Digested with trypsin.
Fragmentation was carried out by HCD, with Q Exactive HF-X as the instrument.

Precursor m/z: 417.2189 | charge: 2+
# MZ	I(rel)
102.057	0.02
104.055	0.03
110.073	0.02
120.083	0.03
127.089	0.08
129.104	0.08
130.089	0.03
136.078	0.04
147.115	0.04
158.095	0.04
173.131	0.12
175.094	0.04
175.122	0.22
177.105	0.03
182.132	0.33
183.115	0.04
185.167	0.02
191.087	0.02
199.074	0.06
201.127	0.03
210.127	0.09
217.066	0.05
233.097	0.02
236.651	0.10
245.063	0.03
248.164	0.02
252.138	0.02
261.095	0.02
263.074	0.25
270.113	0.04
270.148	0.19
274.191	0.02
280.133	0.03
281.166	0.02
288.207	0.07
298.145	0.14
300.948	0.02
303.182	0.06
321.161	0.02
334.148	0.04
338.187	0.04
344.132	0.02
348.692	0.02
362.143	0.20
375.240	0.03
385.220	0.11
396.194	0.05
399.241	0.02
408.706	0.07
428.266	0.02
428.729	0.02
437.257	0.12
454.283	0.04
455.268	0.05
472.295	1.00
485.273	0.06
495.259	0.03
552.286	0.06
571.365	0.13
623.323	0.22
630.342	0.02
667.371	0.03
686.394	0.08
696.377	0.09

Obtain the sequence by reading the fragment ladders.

The precursor at m/z 417.2189 with charge 2+ has a neutral mass of 832.423 Da.

Reading the y ions from the C-terminus, with water plus a proton (19.018) as the start:
y1 175.122: +156.104 = R
y2 274.191: +99.069 = V
y3 375.240: +101.049 = T
y4 472.295: +97.055 = P
y5 571.365: +99.070 = V
y6 686.394: +115.029 = D
Final y -> MH+: 147.04 = M(+15.99)

Reading from the N-terminal end, the b series starts at a proton (1.007):
b2 263.074: +262.067 = a gap consistent with D + M(+15.99), or M + M
b3 362.143: +99.069 = V

The peptide matched here is M(ox)DVPTVR; its mass is calculated as 832.411 Da.

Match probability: 99%
Fragment matches:
y1+	175.122
y2+	274.191
y3+	375.240
y4+	472.295
y4++	236.651
y5+	571.365
y6+	686.394
b2+	263.074
b3+	362.143
y1-NH3+	158.095
y4-H2O+	454.283
y4-NH3+	455.268
b2-CH4SO+	199.074
b2-H2O+	245.063
b3-CH4SO+	298.145
b3-H2O+	344.132
a3+	334.148
precursor-CH4SO++	385.220
precursor-NH3++	408.706
int(TV-CO)	173.131
int(TV-H2O)	183.115
int(TV)	201.127
M immonium	104.055